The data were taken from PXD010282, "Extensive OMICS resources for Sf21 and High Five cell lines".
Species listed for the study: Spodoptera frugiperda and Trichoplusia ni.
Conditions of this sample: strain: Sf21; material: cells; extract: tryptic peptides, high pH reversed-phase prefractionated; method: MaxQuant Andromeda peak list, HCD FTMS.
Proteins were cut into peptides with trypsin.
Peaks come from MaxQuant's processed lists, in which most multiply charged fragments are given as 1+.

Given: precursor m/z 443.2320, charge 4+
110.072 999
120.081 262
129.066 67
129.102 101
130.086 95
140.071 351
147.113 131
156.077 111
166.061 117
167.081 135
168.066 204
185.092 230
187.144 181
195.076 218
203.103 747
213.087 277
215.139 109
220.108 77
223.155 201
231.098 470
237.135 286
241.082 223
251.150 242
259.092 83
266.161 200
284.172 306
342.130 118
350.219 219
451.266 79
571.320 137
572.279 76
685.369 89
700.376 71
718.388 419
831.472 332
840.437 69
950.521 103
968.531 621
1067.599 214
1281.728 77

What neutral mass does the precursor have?
1768.899 Da, where the mass equals 4 times (m/z − 1.00728).

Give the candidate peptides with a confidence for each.
TEEETLVHIFSSLHK
P(correct): 0.99

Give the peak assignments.
110.072 → immonium H
203.103 → a2
968.531 → y8
231.098 → b2
718.388 → y6
831.472 → y7
284.172 → y2
237.135 → int(VH)
213.087 → b2-H2O
120.081 → immonium F
251.150 → int(HI)
241.082 → int(EE-H2O)
350.219 → int(LVH)
1067.599 → y9
223.155 → int(HI-CO)
266.161 → y2-H2O
187.144 → int(TL-CO)
571.320 → y5
147.113 → y1
342.130 → b3-H2O
215.139 → int(TL)
950.521 → y8-H2O
129.102 → y1-H2O
130.086 → y1-NH3
259.092 → int(EE)
451.266 → int(TLVH)
1281.728 → y11
700.376 → y6-H2O

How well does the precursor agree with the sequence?
Theoretical m/z 443.2322; mass error -0.4 ppm.